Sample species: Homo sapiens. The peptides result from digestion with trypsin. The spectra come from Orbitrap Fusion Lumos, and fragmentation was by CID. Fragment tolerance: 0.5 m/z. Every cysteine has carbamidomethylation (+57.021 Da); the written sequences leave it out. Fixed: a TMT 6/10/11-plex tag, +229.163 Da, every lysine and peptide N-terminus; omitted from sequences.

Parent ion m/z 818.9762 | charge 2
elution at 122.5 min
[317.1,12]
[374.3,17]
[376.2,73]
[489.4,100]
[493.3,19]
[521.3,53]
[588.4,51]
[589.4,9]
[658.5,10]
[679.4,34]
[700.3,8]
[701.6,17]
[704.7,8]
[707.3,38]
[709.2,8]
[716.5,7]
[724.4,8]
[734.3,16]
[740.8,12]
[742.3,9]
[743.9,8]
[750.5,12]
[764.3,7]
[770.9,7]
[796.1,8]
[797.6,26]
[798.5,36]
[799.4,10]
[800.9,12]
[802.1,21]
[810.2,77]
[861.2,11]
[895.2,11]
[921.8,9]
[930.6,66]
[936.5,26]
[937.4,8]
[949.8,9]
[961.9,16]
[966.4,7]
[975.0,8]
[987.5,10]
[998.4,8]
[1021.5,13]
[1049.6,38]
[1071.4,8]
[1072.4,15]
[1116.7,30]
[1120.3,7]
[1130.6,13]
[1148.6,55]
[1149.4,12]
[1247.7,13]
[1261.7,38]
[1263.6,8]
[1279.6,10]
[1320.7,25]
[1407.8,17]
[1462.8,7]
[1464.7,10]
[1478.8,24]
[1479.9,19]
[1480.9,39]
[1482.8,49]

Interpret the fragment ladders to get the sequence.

Precursor neutral mass is 1635.938 Da (m/z 818.9762, charge state 2+).

The y series is read from the C-terminus and starts from water plus a proton (19.018):
y1 376.2: +357.2 = K(+229.16)
y2 489.4: +113.2 = L/I
y3 588.4: +99.0 = V
y4 701.6: +113.2 = L/I
y6 930.6: +229.0 = a gap that fits D + N, or Q + T (order open)
y7 1116.7: +186.1 = W
y8 1263.6: +146.9 = F
y9 1320.7: +57.1 = G
Remainder from the last y ion to MH+: 316.2 = S with the terminal +229.16

b ladder from the N-terminus, baseline proton = 1.007:
b1 317.1: +316.1 = S with the terminal +229.16
b2 374.3: +57.2 = G
b3 521.3: +147.0 = F
b4 707.3: +186.0 = W
b6 936.5: +229.2 = a gap that fits D + N, or Q + T (order open)
b7 1049.6: +113.1 = L/I
b8 1148.6: +99.0 = V
b9 1261.7: +113.1 = L/I
From the last b ion to the whole peptide (MH+, less water): 357.2 = K(+229.16)

From these steps alone: SGFW{229.2}LVLK. L stands for leucine or isoleucine, which have the same mass.

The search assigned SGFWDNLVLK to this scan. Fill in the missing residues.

Gap 229.2 -> DN (229.070)
Calculated mass 1635.939 Da; observed 1635.938 Da.

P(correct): 99%
Peak identities: b1 (317.1), b2 (374.3), y1 (376.2), y2 (489.4), a3 (493.3), b3 (521.3), y3 (588.4), y3+i (589.4), a4 (679.4), y4 (701.6), b4 (707.3), y5-H2O (797.6), precursor-H2O(2+) (810.2), y6 (930.6), b6 (936.5), b6+i (937.4), a7 (1021.5), b7 (1049.6), y7 (1116.7), b8-H2O (1130.6), b8 (1148.6), b8+i (1149.4), b9 (1261.7), y8 (1263.6), y9 (1320.7)